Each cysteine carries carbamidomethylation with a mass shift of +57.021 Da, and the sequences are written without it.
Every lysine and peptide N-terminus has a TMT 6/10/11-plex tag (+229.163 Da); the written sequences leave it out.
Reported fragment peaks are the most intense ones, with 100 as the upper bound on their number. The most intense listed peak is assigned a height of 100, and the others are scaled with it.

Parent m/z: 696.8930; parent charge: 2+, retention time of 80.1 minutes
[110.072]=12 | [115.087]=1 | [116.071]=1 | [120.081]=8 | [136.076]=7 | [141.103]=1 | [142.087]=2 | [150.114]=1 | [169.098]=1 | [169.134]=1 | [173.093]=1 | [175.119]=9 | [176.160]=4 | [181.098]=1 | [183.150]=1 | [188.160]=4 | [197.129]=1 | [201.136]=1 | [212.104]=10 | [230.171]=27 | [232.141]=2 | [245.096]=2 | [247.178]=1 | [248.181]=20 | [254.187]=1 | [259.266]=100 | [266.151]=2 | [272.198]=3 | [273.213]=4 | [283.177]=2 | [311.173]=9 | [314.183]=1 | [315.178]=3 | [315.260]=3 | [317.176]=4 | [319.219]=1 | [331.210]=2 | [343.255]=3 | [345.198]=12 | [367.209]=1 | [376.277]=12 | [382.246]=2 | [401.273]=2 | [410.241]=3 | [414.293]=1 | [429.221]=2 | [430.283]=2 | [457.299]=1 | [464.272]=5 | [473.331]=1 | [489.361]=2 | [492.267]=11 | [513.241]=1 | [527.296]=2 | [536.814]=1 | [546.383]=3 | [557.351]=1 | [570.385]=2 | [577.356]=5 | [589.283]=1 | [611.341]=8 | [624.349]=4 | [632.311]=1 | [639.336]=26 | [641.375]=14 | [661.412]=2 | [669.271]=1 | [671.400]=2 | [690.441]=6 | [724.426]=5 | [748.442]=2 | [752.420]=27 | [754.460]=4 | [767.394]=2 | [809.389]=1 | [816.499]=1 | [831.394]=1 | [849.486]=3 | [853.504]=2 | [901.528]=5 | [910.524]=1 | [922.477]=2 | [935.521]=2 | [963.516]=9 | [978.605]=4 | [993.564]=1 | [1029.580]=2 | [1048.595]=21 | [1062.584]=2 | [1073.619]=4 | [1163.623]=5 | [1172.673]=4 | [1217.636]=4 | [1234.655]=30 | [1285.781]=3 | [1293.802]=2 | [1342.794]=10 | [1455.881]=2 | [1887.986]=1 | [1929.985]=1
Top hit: DFFIPNVVGR (99%)
PTMs: only the fixed ones; Molecular formula: C63[13C]4H102N15[15N]O16; Explained intensity: 39%; Bond coverage: 8 of 9; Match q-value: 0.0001; Protein match: o-succinylbenzoate synthase (menC, O34514); Position in protein: 71-80; Neutral mass: 1391.771 Da; Order not shown by the fragments: P5-N6
Peak annotations:
- 175.119: y1 +R
- 232.141: y2 +G
- 331.210: y3 +V
- 430.283: y4 +V
- 641.375: y6 +PN
- 754.460: y7 +I
- 901.528: y8 +F
- 1048.595: y9 +F
- 345.198: b1 +D
- 492.267: b2 +F
- 639.336: b3 +F
- 752.420: b4 +I
- 963.516: b6 +PN
- 1062.584: b7 +V
- 314.183: y3-NH3
- 527.296: y5-NH3
- 624.349: y6-NH3
- 464.272: a2
- 611.341: a3
- 724.426: a4
- 935.521: a6
- 311.173: int(PNV)
- 410.241: int(PNVV)
- 120.081: imm(F)
- 230.171: cleaved tag

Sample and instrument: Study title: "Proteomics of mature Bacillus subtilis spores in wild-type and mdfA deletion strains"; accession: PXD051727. The analysed material came from Bacillus subtilis PY79. Conditions of this sample: strain: PY79; material: mature spores; extract: high pH reversed-phase peptide fraction; fraction: 6. The digestion used trypsin. Spectra from Orbitrap Fusion.